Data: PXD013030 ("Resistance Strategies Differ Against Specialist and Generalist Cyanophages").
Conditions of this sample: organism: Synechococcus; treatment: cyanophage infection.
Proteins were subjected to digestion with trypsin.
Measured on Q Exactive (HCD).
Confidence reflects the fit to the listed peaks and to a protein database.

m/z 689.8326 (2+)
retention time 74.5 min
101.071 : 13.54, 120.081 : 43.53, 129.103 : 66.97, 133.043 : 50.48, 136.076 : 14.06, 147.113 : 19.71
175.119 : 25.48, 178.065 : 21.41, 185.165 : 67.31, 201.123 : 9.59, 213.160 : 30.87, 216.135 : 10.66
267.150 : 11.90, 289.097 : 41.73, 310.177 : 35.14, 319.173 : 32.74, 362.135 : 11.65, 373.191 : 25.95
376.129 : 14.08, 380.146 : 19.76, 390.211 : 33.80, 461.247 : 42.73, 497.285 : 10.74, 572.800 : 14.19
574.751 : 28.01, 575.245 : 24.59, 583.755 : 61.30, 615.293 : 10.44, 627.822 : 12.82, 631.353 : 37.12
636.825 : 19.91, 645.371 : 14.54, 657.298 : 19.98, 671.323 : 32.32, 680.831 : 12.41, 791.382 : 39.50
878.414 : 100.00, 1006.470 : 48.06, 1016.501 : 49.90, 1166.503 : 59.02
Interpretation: LVC(cam)QSC(cam)GLAAGSR 99%
Molecular formula: C54H95N19O19S2 | Precursor mass error: +1.0 ppm | Backbone bonds with an ion: 9 of 12 | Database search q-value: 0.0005 | Observed mass: 1377.651 Da
What each peak is: 175.119 y1; 319.173 y3; 390.211 y4; 461.247 y5; 631.353 y7; 791.382 y8; 878.414 y9; 1006.470 y10; 1166.503 y11; 583.755 y11++; 213.160 b2; 373.191 b3; 574.751 y11-H2O++; 575.245 y11-NH3++; 185.165 a2; 680.831 p-H2O++; 289.097 C(cam)Q internal; 376.129 C(cam)QS internal; 101.071 imm. Q; 133.043 imm. C(cam)